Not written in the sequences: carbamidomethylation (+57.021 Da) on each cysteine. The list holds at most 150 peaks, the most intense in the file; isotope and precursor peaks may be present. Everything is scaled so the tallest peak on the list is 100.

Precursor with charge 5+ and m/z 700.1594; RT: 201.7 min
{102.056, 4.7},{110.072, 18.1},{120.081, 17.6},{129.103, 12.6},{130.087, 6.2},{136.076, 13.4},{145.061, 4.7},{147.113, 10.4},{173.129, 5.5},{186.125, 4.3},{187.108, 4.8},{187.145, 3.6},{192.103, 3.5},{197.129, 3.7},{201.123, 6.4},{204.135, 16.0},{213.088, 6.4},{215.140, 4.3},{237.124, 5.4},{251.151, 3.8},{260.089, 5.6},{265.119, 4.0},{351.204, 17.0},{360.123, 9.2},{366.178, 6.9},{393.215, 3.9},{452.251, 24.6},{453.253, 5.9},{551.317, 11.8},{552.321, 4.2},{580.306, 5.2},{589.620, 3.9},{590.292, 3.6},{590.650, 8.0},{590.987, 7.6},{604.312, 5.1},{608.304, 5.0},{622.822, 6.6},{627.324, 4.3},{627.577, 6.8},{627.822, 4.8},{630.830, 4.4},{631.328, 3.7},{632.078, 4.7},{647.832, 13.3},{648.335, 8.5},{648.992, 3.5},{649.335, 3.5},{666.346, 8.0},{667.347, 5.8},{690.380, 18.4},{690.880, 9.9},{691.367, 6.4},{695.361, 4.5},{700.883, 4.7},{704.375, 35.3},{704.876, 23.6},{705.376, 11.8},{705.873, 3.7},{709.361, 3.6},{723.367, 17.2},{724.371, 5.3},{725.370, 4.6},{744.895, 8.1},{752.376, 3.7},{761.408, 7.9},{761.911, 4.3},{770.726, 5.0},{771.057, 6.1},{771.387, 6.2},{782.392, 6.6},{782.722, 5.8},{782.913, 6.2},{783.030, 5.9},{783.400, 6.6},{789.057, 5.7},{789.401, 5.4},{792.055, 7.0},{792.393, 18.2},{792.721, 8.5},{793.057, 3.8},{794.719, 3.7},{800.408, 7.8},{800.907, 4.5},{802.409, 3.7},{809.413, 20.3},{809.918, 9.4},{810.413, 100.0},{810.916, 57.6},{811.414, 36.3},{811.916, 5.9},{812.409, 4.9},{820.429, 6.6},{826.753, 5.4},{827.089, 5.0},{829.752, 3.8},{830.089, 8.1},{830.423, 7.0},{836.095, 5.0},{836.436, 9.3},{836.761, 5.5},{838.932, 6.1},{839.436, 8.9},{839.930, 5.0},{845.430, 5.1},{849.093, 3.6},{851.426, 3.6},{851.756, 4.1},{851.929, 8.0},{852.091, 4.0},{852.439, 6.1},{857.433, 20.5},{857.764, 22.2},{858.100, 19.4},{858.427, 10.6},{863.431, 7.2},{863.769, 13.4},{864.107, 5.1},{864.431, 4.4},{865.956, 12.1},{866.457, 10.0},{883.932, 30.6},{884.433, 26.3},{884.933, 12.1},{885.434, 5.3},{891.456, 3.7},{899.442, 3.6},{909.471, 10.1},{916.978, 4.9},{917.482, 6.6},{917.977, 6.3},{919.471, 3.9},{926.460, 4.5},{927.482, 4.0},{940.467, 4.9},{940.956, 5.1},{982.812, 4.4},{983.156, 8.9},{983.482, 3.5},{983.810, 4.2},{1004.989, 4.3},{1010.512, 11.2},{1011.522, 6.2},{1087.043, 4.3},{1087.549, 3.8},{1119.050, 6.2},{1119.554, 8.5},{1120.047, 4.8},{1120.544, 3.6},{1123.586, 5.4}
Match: VQDYLRRFESIPDM[Oxidation]LELDHLTVSGDVTFGK (confidence 99%)
Mods: oxidation on M14
Cleavages seen: 18 of 29
Protein match: UTP--glucose-1-phosphate uridylyltransferase (UGP2, Q16851)
Protein positions: 439-468
Organism: Homo sapiens
Order not shown by the fragments: V1-E9, P12-M14, L17-D18
Fragment annotation: immonium E = 102.056, immonium H = 110.072, immonium F = 120.081, y1-18 = 129.103, y1-17 = 130.087, immonium Y = 136.076, int. SG = 145.061, y1 = 147.113, int. SI-28 = 173.129, y2-18 = 186.125, y2-17 = 187.108, int. LT-28 = 187.145, int. LT-18 = 197.129, int. SI = 201.123, y2 = 204.135, int. PD = 213.088, int. LT = 215.140, int. HL = 251.151, int. SGD = 260.089, y3 = 351.204, int. PDM[Oxidation] = 360.123, int. LDH = 366.178, y4 = 452.251, y4 M+1 = 453.253, y5 = 551.317, y5 M+1 = 552.321, b14^3+ = 589.620, b9^2+ = 604.312, b15^3+ = 627.324, y12^2+ = 630.830, y12^2+ M+1 = 631.328, b10^2+ = 647.832, b10^2+ M+1 = 648.335, y6 = 666.346, y6 M+1 = 667.347, b11-18^2+ = 695.361, b11^2+ = 704.375, b11^2+ M+1 = 704.876, b11^2+ M+2 = 705.376, b11^2+ M+3 = 705.873, y7 = 723.367, y7 M+1 = 724.371, y7 M+2 = 725.370, y14^2+ = 744.895, b19^3+ = 792.055, y8-18 = 792.393, y15-18^2+ = 800.408, y15-18^2+ M+1 = 800.907, y15^2+ = 809.413, y15^2+ M+1 = 809.918, y8 = 810.413, y8 M+1 = 811.414, b20^3+ = 829.752, b20^3+ M+1 = 830.089, b20^3+ M+2 = 830.423, y16-17^2+ = 857.433, b21^3+ = 863.431, b21^3+ M+1 = 863.769, b21^3+ M+2 = 864.107, y16^2+ = 865.956, y16^2+ M+1 = 866.457, b14^2+ = 883.932, b14^2+ M+1 = 884.433, b14^2+ M+2 = 884.933, b14^2+ M+3 = 885.434, y9-18 = 891.456, y9 = 909.471, b15^2+ = 940.467, b25^3+ = 982.812, b16^2+ = 1004.989, y10 = 1010.512, y10 M+1 = 1011.522, b18^2+ = 1119.050, b18^2+ M+1 = 1119.554, b18^2+ M+2 = 1120.047, b18^2+ M+3 = 1120.544, y11 = 1123.586

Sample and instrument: Sample organism: Homo sapiens. Experimental condition: method: Q Exactive, LC-MS/MS. The enzyme used for digestion was trypsin. Fragmented using HCD.